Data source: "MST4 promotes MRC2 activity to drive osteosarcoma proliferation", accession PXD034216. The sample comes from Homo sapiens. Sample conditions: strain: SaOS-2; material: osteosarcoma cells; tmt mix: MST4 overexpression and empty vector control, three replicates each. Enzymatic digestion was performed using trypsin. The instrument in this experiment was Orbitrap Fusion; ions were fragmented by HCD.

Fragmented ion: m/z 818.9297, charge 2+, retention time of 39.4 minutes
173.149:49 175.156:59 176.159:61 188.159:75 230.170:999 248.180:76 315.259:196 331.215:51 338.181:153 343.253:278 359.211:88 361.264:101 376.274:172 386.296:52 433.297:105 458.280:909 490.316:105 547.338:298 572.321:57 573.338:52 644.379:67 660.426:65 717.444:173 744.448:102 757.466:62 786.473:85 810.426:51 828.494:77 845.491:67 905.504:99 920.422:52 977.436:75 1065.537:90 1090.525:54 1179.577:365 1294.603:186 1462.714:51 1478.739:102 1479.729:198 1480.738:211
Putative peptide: [TMT6plex]-LN[Deamidated]NC[Carbamidomethyl]GMGIGGGK[TMT6plex], very high, 99%
Modified residues: a TMT 6/10/11-plex tag on the N-terminus, deamidation on N2, carbamidomethylation on C4 and a TMT 6/10/11-plex tag on K12
Calculated monoisotopic mass: 1635.8478 Da
Mass error: -1.8 ppm
Explained intensity: 69%
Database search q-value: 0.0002
Protein: Ran GTPase-activating protein 1 (RANGAP1, P46060)
Protein positions: 149-160
Protein's organism: Homo sapiens
Order taken from the database: G5-M6
Annotation: 230.170 is intact tag, 315.259 is a1, 343.253 is b1, 376.274 is y1, 433.297 is y2, 458.280 is b2, 490.316 is y3, 547.338 is y4, 572.321 is b3, 660.426 is y5, 717.444 is y6, 905.504 is y8, 920.422 is b6, 977.436 is b7, 1065.537 is y9, 1090.525 is b8, 1179.577 is y10, 1294.603 is y11